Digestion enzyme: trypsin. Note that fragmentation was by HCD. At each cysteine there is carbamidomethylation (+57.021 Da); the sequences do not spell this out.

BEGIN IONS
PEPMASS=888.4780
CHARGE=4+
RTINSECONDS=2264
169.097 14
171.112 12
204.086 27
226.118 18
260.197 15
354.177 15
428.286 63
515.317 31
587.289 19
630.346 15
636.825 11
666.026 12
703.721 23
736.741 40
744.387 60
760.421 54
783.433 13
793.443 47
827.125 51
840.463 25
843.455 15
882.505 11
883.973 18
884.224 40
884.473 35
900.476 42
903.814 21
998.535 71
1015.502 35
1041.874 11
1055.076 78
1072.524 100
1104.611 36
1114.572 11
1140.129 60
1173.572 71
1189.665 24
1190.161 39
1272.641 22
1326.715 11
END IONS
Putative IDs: {"TSPQQKLVIVESCQRLGAIVAVTGDGVNDSPALK": "90%"}
Modified residues: only the fixed ones
Chemical formula: C152H260N44O51S
Theoretical neutral mass: 3549.8825 Da
Matched intensity: 93%
Bond coverage: 16 of 33
Neutral mass: 3549.883 Da
Order not shown by the fragments: T1-L7, I9-A18, P31-A32, L33-K34
Interpreted peaks: y11 = 1072.524, b19 2+ = 1055.076, y12 = 1173.572, b18 2+ = 998.535, y4 = 428.286, y7 = 744.387, b21 2+ = 1140.129, b21 3+ = 760.421, b23 3+ = 827.125, b22 3+ = 793.443, y9 = 900.476, precursor-NH3 4+ = 884.224, b20 3+ = 736.741, b22 2+ M+1 = 1190.161, b20 2+ = 1104.611, y10 = 1015.502, b25 3+ = 884.473, y5 = 515.317, b22 2+ = 1189.665, b19 3+ = 703.721, y13 = 1272.641, y12 2+ = 587.289, int PQ = 226.118, precursor-H2O 4+ = 883.973, y6 = 630.346, y2 = 260.197, int PQQ = 354.177, y8 = 843.455, int PA = 169.097, b7 = 783.433, b18 3+ = 666.026, int LG = 171.112, b30 3+ = 1041.874, y13 2+ = 636.825, b8 = 882.505